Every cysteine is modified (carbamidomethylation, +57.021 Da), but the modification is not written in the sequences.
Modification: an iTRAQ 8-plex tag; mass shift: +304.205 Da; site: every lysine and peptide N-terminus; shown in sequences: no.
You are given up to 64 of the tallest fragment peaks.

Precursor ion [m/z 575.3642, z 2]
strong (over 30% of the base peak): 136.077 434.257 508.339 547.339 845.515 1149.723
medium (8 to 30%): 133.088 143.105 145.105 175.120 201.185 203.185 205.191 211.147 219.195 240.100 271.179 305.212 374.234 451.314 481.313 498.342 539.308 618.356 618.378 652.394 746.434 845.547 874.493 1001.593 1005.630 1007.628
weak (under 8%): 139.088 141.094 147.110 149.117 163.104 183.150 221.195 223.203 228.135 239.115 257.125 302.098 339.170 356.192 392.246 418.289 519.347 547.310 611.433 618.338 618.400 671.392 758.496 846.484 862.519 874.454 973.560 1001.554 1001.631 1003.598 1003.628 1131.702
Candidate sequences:
1. SFLPLIR (very likely)
Monoisotopic mass: 1148.7224 Da; Error: -7.5 ppm; Intensity explained: 15%; Protein: D-beta-hydroxybutyrate dehydrogenase, mitochondrial (BDH1, A0ABI7XA18); Organism: Felis catus; Observed mass: 1148.714 Da; Order not fixed by the main ion series: P4-L5
Assignments:
mz,ion
175.120,y1
271.179,y2-NH3
305.212,tag ion
392.246,b1
481.313,y4-NH3
498.342,y4
539.308,b2
611.433,y5
652.394,b3
758.496,y6
862.519,b5

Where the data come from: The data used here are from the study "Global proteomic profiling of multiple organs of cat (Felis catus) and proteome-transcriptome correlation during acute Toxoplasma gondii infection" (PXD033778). Derived from Felis catus. Sample conditions: time: 7 days post-infection. The digestion used trypsin. Acquisition instrument: TripleTOF 5600.